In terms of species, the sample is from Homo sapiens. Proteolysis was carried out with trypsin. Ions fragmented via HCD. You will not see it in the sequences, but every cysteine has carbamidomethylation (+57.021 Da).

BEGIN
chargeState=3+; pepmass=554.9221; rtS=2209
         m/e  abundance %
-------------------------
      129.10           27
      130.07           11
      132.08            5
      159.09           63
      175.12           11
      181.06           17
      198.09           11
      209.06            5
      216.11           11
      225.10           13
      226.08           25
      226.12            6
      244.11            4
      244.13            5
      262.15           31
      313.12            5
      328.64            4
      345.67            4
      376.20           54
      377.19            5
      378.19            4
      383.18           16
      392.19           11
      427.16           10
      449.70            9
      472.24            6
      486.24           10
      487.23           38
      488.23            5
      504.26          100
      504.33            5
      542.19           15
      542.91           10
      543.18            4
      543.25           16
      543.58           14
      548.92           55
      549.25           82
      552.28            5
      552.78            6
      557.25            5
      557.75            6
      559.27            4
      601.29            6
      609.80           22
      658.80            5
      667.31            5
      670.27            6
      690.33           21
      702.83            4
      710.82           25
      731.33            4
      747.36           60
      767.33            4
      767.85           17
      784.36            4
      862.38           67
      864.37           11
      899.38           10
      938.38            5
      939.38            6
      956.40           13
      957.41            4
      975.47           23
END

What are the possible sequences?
{"QNSDDKLN[Deamidated]GWQNSR": "high"}

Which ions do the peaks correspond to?
159.09 [Imm-W] | 175.12 [y1] | 216.11 [internal-GW-28] | 225.10 [b2-18] | 226.08 [b2-17] | 244.11 [internal-GW] | 244.13 [internal-DK] | 262.15 [y2] | 313.12 [b3-17] | 345.67 [y5^2+] | 376.20 [y3] | 392.19 [b7-18^2+] | 427.16 [b4-18] | 449.70 [b8-18^2+] | 472.24 [internal-DDKL] | 486.24 [y4-18] | 487.23 [y4-17] | 504.26 [y4] | 542.19 [b5-18] | 543.18 [b5-17] | 548.92 [p-18^3+] | 549.25 [p-17^3+] | 552.28 [y9^2+] | 552.78 [y9^2+ M+1] | 601.29 [y10-17^2+] | 609.80 [y10^2+] | 658.80 [y11-17^2+] | 667.31 [y11^2+] | 670.27 [b6-18] | 690.33 [y5] | 710.82 [y12^2+] | 747.36 [y6] | 767.85 [y13^2+] | 784.36 [b7-17] | 862.38 [y7] | 899.38 [b8-17] | 956.40 [b9-17] | 975.47 [y8]

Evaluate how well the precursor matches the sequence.
The theoretical value, m/z 554.9204, yields a relative error of +3.1 ppm.

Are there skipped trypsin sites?
The missed-cleavage count is 1, with no cut after K6.